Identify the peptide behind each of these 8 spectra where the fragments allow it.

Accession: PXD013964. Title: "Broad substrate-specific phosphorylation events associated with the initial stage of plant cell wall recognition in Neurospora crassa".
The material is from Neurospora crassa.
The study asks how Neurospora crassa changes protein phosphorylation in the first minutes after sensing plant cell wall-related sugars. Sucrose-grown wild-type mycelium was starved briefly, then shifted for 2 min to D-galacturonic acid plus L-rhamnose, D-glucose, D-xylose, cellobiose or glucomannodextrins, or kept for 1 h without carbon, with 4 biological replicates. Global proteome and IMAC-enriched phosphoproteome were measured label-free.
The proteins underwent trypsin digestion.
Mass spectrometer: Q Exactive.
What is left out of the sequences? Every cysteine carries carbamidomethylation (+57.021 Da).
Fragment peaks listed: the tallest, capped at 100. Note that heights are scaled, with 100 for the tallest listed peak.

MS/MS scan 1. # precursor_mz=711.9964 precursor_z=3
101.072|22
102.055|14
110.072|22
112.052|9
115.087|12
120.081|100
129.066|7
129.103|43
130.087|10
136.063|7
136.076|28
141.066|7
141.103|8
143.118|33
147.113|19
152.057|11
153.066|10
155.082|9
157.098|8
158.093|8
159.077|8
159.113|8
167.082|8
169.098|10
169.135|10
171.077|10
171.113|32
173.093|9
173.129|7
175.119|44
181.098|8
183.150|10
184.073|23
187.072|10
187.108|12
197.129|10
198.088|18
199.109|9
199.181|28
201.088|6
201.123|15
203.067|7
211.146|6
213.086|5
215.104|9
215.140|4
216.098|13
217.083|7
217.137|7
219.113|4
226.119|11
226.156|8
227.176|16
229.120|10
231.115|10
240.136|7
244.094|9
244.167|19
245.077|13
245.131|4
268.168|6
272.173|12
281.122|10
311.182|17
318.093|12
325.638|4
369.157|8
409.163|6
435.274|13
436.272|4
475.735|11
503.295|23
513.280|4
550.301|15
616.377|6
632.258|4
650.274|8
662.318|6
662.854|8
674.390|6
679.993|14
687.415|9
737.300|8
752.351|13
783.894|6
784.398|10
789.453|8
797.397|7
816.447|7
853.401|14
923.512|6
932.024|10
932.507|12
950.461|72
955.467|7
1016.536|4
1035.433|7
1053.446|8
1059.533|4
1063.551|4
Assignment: RAT[Phospho]GTTSQSTLPTSDDLFR - fair, 65%; RATGT[Phospho]TSQSTLPTSDDLFR - speculative, 15%; RATGTT[Phospho]SQSTLPTSDDLFR - speculative, 5%; RATGTTS[Phospho]QSTLPTSDDLFR - speculative, 5%
Fragment ions under the best match:
175.119	y1
435.274	y3
550.301	y4
752.351	y6
853.401	y7
950.461	y8
475.735	y8^2
1063.551	y9
784.398	y14^2
409.163	b3
158.093	y1-NH3
311.182	b3-H3PO4
650.274	b6-H2O
325.638	b6-H2O^2
737.300	b7-H2O
369.157	b7-H2O^2
1053.446	b10-H2O
318.093	SDD internal
101.072	immonium Q
120.081	immonium F

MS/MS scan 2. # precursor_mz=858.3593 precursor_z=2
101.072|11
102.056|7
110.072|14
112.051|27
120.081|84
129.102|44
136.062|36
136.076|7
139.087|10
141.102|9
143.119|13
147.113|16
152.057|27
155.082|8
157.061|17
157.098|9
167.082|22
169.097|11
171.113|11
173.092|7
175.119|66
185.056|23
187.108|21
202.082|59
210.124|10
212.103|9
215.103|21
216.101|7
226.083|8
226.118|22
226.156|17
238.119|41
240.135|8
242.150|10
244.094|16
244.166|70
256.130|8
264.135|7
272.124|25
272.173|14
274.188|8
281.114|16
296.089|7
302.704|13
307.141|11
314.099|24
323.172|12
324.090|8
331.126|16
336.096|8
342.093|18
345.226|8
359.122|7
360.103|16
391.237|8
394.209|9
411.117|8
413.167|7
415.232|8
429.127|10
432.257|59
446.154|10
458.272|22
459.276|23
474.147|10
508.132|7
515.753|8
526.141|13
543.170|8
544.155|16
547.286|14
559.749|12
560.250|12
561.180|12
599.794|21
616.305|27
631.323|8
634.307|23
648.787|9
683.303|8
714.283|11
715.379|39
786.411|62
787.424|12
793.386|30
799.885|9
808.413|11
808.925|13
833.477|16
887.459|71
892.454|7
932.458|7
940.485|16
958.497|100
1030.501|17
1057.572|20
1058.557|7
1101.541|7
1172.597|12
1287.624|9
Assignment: SNEDDVATAVS[Phospho]DSAVR - firm, 99%
Matched intensity: 40%; Bonds covered: 10 of 15
Fragment ions:
175.119	y1
274.188	y2
345.226	y3
432.257	y4
547.286	y5
714.283	y6
202.082	b2
331.126	b3
446.154	b4
561.180	b5
415.232	y4-NH3
616.305	y6-H3PO4
715.379	y7-H3PO4
786.411	y8-H3PO4
887.459	y9-H3PO4
958.497	y10-H3PO4
1057.572	y11-H3PO4
1172.597	y12-H3PO4
1287.624	y13-H3PO4
185.056	b2-NH3
314.099	b3-NH3
429.127	b4-NH3
543.170	b5-H2O
544.155	b5-NH3
342.093	EDD-H2O internal
359.122	NED internal
360.103	EDD internal
474.147	NEDD internal
102.056	immonium E

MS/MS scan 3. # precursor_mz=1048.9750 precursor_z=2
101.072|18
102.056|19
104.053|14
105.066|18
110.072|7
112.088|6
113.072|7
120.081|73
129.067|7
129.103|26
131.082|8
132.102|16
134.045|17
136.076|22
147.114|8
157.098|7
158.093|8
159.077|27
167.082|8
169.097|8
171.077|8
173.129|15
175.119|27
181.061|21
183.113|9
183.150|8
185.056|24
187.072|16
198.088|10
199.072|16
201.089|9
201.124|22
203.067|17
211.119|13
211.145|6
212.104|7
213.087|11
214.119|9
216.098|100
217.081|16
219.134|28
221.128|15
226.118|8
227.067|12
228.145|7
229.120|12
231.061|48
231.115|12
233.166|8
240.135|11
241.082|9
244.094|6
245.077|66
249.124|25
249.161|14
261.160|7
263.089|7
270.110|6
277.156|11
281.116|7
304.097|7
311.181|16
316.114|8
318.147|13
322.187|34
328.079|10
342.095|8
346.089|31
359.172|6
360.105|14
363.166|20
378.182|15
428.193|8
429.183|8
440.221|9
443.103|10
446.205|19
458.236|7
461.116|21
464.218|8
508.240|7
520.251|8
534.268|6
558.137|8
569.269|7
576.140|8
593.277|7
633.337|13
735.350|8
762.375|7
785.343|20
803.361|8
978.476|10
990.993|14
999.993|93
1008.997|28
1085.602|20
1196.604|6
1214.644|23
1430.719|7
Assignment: ART[Phospho]EETDEPLLELSNSGR - good, 95%
Matched intensity: 19%; Bonds covered: 8 of 17
Fragment ions:
175.119	y1
520.251	y5
633.337	y6
762.375	y7
1085.602	y10
1214.644	y11
1430.719	y13
228.145	b2
158.093	y1-NH3
211.119	b2-NH3
311.181	b3-H3PO4
440.221	b4-H3PO4
569.269	b5-H3PO4
785.343	b7-H3PO4
999.993	precursor-H3PO4^2
102.056	immonium E
112.088	immonium R-NH3

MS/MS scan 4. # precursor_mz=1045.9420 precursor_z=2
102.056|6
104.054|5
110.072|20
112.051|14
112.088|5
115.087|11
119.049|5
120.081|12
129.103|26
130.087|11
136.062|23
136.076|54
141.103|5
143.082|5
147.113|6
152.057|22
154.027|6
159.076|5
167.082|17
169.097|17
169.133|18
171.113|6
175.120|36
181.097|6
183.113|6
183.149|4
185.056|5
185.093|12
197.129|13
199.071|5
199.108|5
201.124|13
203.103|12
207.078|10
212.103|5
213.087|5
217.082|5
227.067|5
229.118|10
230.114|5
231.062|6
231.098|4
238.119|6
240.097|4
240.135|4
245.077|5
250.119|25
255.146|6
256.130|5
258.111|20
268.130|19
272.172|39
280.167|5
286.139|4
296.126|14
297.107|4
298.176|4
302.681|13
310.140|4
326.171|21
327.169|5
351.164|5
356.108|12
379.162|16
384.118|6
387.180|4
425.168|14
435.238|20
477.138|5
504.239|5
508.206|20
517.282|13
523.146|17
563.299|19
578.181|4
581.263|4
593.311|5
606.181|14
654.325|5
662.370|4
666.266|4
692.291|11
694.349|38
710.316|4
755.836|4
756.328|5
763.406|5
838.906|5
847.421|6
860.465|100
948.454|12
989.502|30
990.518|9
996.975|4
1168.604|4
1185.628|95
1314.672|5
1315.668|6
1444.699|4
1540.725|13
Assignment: TTT[Phospho]PS[Phospho]EEPVEPTVQYPR - good, 90%; TT[Phospho]TPS[Phospho]EEPVEPTVQYPR - speculative, 5%
Matched intensity: 42%; Bonds covered: 12 of 16
Fragment ions under the best match:
175.120	y1
272.172	y2
435.238	y3
563.299	y4
662.370	y5
763.406	y6
860.465	y7
989.502	y8
1185.628	y10
593.311	y10^2
1314.672	y11
203.103	b2
384.118	b3
255.146	y2-NH3
1168.604	y10-NH3
185.093	b2-H2O
286.139	b3-H3PO4
280.167	PTV-H2O internal
298.176	PTV internal
326.171	EPV internal
523.146	PS[Phospho]EE internal
102.056	immonium E
112.088	immonium R-NH3
136.076	immonium Y
1315.668	y11+i

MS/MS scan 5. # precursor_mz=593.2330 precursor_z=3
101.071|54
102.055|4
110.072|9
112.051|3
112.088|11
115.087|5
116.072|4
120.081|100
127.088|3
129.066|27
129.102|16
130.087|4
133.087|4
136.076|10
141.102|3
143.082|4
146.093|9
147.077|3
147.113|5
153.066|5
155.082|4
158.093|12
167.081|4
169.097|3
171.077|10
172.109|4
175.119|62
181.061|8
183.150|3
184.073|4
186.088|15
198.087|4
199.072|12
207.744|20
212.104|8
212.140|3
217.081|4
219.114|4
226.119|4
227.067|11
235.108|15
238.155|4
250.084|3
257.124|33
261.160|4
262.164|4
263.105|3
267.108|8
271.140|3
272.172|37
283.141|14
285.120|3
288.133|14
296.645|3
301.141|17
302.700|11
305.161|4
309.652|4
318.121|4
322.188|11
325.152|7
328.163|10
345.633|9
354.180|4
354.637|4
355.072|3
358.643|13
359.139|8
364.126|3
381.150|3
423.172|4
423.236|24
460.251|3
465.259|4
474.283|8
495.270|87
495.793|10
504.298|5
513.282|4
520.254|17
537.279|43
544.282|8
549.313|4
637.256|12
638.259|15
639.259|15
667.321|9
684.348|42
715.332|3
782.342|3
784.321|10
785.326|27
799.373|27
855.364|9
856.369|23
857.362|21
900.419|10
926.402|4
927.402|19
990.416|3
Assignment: QSS[Phospho]NTS[Phospho]LTDFNTFR - speculative, 35%; QSSNT[Phospho]S[Phospho]LTDFNTFR - speculative, 25%; QSS[Phospho]NT[Phospho]SLTDFNTFR - speculative, 20%; QS[Phospho]SNTS[Phospho]LTDFNTFR - speculative, 10%
Fragment ions under the best match:
175.119	y1
322.188	y2
423.236	y3
537.279	y4
684.348	y5
799.373	y6
900.419	y7
158.093	y1-NH3
305.161	y2-NH3
520.254	y4-NH3
667.321	y5-NH3
782.342	y6-NH3
198.087	b2-H2O
199.072	b2-NH3
285.120	b3-H3PO4
101.071	a1
112.088	immonium R-NH3
120.081	immonium F

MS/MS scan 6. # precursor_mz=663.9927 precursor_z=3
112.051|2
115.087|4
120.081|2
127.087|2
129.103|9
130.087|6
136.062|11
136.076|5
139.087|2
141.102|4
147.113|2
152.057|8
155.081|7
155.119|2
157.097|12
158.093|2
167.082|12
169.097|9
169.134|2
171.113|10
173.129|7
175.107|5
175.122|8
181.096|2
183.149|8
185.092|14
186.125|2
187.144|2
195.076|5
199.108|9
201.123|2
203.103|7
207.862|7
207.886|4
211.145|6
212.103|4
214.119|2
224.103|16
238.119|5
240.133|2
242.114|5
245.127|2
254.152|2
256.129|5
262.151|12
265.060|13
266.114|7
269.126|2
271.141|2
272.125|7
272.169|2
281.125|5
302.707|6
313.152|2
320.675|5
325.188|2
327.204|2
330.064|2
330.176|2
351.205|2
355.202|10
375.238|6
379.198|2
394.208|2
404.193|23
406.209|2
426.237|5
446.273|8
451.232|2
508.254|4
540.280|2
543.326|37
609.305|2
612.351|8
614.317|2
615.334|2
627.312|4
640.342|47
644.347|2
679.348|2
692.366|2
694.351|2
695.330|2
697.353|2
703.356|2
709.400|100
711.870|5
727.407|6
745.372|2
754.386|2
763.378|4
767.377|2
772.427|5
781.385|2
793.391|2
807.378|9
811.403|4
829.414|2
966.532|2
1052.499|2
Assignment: TTSPASGLGGPGSIPS[Phospho]PAISR - firm, 99%
Matched intensity: 60%; Bonds covered: 8 of 20
Fragment ions:
175.122	y1
262.151	y2
375.238	y3
446.273	y4
543.326	y5
272.169	y5^2
807.378	y7
404.193	y7^2
203.103	b2
829.414	b10
158.093	y1-NH3
245.127	y2-NH3
612.351	y6-H3PO4
709.400	y7-H3PO4
355.202	y7-H3PO4^2
966.532	y10-H3PO4
793.391	y17-H2O^2
185.092	b2-H2O
272.125	b3-H2O
697.353	b8-H2O
811.403	b10-H2O
1052.499	b13-H2O
175.107	a2
127.087	GP-CO internal
141.102	PA-CO internal
155.081	GP internal
169.097	PA internal
171.113	GL internal
173.129	SI-CO internal
183.149	IP-CO internal
201.123	SI internal
211.145	IP internal
212.103	GGP internal
224.103	PGS-H2O internal
238.119	SPA-H2O internal
242.114	PGS internal
256.129	SPA internal
265.060	PS[Phospho] internal
269.126	GGPG internal
313.152	PASG internal
325.188	LGGP internal
426.237	PASGL internal

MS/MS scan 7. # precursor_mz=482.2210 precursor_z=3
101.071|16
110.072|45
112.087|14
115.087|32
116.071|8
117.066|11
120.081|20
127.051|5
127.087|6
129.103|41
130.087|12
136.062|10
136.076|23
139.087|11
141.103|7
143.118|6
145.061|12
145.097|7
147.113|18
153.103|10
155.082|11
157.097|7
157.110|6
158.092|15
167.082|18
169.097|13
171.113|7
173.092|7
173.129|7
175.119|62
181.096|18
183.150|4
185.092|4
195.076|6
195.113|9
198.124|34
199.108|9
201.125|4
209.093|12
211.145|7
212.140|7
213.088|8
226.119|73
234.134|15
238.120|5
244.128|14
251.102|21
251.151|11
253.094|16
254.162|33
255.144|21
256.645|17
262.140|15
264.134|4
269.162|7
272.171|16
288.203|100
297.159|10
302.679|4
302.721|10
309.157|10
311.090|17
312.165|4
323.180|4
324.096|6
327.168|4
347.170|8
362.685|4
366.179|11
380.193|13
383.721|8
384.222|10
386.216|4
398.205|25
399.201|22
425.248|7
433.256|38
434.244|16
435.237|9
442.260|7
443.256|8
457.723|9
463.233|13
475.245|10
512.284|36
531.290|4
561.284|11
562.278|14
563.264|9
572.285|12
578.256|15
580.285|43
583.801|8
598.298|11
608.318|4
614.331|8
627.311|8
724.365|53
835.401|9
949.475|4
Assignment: S[Phospho]GVATPQPDLHDK - firm, 99%
Matched intensity: 34%; Bonds covered: 8 of 12
Fragment ions:
147.113	y1
262.140	y2
399.201	y3
512.284	y4
256.645	y4^2
627.311	y5
724.365	y6
362.685	y6^2
949.475	y8
475.245	y8^2
561.284	y10^2
324.096	b3
129.103	y1-H2O
130.087	y1-NH3
244.128	y2-H2O
127.051	b2-H3PO4
226.119	b3-H3PO4
297.159	b4-H3PO4
398.205	b5-H3PO4
835.401	b9-H3PO4
309.157	TPQ-H2O internal
327.168	TPQ internal
366.179	DLH internal
463.233	PDLH internal
578.256	PDLHD internal
101.071	immonium Q
110.072	immonium H

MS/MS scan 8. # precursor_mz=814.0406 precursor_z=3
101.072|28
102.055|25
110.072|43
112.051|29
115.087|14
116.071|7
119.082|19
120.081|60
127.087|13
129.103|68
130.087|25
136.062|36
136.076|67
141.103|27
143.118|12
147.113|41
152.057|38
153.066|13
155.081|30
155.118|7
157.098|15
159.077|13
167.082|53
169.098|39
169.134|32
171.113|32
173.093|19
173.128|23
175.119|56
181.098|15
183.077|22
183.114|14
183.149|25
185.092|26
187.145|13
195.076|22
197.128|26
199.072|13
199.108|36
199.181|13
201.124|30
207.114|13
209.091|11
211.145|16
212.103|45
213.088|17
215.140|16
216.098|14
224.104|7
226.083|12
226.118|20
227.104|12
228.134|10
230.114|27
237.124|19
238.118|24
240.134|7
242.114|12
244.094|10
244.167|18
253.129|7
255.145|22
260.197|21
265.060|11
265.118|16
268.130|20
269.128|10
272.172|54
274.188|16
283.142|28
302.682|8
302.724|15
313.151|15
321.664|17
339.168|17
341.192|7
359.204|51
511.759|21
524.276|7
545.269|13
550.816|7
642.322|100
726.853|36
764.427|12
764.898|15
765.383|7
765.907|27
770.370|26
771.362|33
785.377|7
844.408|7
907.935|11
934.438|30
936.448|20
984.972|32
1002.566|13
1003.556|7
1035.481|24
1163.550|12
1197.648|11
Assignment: KSSIVS[Phospho]ITT[Phospho]VTQTYEPADSPR - speculative, 10%; KSSIVS[Phospho]ITTVT[Phospho]QTYEPADSPR - speculative, 10%; KSS[Phospho]IVS[Phospho]ITTVTQTYEPADSPR - speculative, 10%; KSSIVS[Phospho]IT[Phospho]TVTQTYEPADSPR - speculative, 10%
Fragment ions under the best match:
175.119	y1
272.172	y2
359.204	y3
545.269	y5
642.322	y6
321.664	y6^2
771.362	y7
1035.481	y9
255.145	y2-NH3
341.192	y3-H2O
313.151	y6-NH3^2
199.108	b2-NH3
101.072	immonium Q
102.055	immonium E
136.076	immonium Y